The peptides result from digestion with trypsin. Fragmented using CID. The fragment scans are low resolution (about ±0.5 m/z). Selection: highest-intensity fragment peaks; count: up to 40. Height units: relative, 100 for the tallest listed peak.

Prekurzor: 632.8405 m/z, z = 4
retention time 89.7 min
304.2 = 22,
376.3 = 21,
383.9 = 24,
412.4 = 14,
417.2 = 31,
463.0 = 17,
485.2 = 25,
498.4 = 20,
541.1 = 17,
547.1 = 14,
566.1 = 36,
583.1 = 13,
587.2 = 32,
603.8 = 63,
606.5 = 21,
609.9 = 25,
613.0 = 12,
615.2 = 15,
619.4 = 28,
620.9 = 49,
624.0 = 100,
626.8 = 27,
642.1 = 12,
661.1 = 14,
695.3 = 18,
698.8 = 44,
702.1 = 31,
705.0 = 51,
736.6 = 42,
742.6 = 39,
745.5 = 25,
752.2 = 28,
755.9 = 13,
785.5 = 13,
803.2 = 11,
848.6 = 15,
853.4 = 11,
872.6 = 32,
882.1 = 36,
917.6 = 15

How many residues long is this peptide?
Peptide length = 23 residues.

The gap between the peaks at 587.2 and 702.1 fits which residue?
Here the gap is 114.9, a match for aspartate (D) with its residue mass of 115.0.

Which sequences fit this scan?
[TMT6plex]-GVVPLAGTDGETTTQGLDGLLER 99%

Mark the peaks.
304.2: y2; 417.2: y3; 485.2: b3; 587.2: y5; 695.3: b5; 702.1: y6; 745.5: y14++; 755.9: b14-H2O++; 803.2: y15++; 848.6: b16-H2O++; 853.4: y16++; 882.1: y17++; 917.6: y18++